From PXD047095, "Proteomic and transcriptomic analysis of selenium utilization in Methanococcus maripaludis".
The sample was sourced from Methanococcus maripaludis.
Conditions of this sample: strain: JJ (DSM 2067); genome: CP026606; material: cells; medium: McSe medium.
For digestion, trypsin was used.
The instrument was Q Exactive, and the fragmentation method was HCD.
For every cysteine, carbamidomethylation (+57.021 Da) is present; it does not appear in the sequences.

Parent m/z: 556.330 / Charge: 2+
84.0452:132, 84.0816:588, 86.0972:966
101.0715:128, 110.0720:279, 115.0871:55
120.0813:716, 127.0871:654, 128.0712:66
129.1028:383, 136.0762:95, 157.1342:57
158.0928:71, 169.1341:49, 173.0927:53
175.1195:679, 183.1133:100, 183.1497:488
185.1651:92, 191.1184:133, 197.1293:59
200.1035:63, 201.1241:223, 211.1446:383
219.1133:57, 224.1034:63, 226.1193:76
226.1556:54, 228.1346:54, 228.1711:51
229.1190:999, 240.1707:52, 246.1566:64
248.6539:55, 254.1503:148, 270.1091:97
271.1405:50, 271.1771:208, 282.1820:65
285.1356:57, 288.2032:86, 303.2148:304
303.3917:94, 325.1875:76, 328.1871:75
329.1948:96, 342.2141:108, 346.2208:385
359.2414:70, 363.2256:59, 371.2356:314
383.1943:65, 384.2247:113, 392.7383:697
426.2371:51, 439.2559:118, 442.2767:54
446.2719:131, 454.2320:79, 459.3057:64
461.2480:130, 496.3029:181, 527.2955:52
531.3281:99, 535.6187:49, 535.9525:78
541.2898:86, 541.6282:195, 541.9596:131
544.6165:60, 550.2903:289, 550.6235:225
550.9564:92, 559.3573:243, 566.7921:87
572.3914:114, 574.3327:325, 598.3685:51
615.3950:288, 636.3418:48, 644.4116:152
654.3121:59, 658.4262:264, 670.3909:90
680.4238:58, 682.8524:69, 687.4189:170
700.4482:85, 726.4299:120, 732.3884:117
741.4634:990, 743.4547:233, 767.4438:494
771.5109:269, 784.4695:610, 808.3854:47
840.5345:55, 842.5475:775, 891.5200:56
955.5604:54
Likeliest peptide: IDVPLIDK(carb)R, 0.90
Elemental formula: C49H86N14O15; Bond coverage: 7 of 8; Neutral mass: 1110.645 Da
Ions assigned: 86.10 = imm L/I | 158.09 = y1-NH3 | 175.12 = y1 | 201.12 = a2 | 229.12 = b2 | 328.19 = b3 | 329.19 = y2-NH3 | 346.22 = y2 | 384.22 = y6-NH3 2+ | 392.74 = y6 2+ | 439.26 = internal PLID | 442.28 = y7 2+ | 461.25 = y3 | 574.33 = y4 | 670.39 = y5-NH3 | 687.42 = y5 | 767.44 = y6-NH3 | 784.47 = y6